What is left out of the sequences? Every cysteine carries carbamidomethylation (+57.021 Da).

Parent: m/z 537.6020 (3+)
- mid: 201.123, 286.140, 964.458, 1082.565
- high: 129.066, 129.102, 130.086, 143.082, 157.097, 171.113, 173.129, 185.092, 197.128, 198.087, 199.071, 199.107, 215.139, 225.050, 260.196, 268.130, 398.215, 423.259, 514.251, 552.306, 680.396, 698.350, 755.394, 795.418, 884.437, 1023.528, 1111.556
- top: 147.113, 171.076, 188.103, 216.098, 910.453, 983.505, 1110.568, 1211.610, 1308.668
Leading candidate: NTSPTSIDDKEYLK, high
Modified residues: none
Mass error: +0.4 ppm
Cleavages seen: 12 of 13
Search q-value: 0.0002
Order not fixed by the main ion series: N1-T2
Annotated peaks:
  129.10 y1-H2O
  130.09 y1-NH3
  147.11 y1
  157.10 internal SP-CO
  171.11 internal PT-CO
  173.13 internal SI-CO
  185.09 internal SP
  188.10 a2
  198.09 b2-H2O
  199.07 b2-NH3
  199.11 internal PT
  201.12 internal SI
  216.10 b2
  260.20 y2
  268.13 internal TSP-H2O
  286.14 internal TSP
  398.22 y6(2+)
  423.26 y3
  514.25 internal PTSID
  552.31 y4
  680.40 y5
  698.35 y12(2+)
  795.42 y6
  910.45 y7
  1023.53 y8
  1110.57 y9
  1211.61 y10
  1308.67 y11

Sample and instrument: The sample analysed here came from Sordaria macrospora. Experimental condition: strain: R19027 (wild type); genotype: wild type; genome: PRJNA391581; material: mycelium; time: 7 days; medium: BMM liquid medium; method: trypsin digestion, pH 8. The peptides result from digestion with trypsin.